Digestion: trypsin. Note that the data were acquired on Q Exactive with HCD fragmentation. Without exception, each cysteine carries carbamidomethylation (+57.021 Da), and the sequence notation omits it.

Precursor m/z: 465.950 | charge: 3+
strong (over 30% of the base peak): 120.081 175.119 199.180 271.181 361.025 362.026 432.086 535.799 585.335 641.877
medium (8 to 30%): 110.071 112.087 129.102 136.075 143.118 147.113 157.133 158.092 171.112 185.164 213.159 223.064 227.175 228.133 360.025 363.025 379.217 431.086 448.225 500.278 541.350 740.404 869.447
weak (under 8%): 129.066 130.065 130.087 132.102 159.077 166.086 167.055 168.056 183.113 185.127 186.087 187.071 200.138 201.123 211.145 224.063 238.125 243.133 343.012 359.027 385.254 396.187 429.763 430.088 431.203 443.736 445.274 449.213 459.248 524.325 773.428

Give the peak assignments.
y1 = 175.119, y3 = 385.254, y4 = 541.350, y4^2 = 271.181, y6^2 = 379.217, y7^2 = 443.736, y8^2 = 500.278, y9^2 = 535.799, y10^2 = 585.335, y11^2 = 641.877, b2 = 227.175, y1-NH3 = 158.092, y4-NH3 = 524.325, y6-NH3 = 740.404, y7-NH3 = 869.447, a2 = 199.180, internal-VA-CO = 143.118, internal-AL-CO = 157.133, internal-VA = 171.112, internal-AL = 185.127, internal-LV-CO = 185.164, internal-PI = 211.145, internal-LV = 213.159, internal-LE = 243.133, R-NH3 immonium = 112.087

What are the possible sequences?
ILVALETDRPIR - 99%

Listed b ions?
b2.

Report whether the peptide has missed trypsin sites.
No missed cleavages.